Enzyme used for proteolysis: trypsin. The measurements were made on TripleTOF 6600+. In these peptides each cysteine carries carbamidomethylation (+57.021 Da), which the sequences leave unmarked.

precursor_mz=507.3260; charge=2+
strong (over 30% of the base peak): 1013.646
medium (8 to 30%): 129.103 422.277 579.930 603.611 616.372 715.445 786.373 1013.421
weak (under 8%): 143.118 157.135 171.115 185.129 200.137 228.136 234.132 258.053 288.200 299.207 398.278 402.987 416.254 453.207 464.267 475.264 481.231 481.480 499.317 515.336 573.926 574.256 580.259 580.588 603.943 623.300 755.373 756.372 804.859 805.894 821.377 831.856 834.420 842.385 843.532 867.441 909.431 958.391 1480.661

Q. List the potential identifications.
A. GIKVTVQLR, secure, 99%

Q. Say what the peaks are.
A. 288.200 is y2 | 416.254 is y3 | 515.336 is y4 | 616.372 is y5 | 715.445 is y6 | 843.532 is y7 | 422.277 is y7++ | 171.115 is b2 | 299.207 is b3 | 398.278 is b4 | 499.317 is b5 | 143.118 is a2 | 1013.646 is precursor